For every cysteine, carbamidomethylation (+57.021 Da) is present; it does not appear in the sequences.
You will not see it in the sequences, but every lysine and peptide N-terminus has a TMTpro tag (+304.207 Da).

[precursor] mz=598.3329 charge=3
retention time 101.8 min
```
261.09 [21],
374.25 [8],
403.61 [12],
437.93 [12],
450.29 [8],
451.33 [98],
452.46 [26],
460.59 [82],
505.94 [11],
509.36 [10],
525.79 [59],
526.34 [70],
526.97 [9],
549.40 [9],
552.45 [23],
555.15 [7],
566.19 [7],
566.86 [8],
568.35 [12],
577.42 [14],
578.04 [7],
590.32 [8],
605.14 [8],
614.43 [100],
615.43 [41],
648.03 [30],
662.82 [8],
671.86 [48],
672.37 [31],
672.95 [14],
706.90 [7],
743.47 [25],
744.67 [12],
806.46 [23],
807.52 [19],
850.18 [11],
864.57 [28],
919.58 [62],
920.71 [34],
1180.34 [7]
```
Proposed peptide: LQMELMEYK
Reliability: 0.99
Mods: only the fixed ones; Elemental formula: C68[13C]14H135N13[15N]4O22S2; Bond coverage: 5 of 8; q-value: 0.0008
Explained peaks:
b4^2+	403.61
y4^2+	437.93
y1	451.33
y1 isotope	452.46
b5^2+	460.59
b6^2+	525.79
b7^2+	590.32
y2	614.43
y2 isotope	615.43
b8-H2O^2+	662.82
b8^2+	671.86
y3	743.47
y3 isotope	744.67
b4	806.46
b5	919.58
b5 isotope	920.71

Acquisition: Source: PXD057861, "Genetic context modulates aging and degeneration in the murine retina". Organism of origin: Mus musculus. Sample conditions: material: retina; mixed conditions: nine mouse strains at 4, 12 and 18 months, both sexes, plus pooled carrier channel. Enzymatic digestion was performed using trypsin. Instrument: Orbitrap Eclipse (fragmentation by CID). MS2 resolution: low (0.5 m/z tolerance).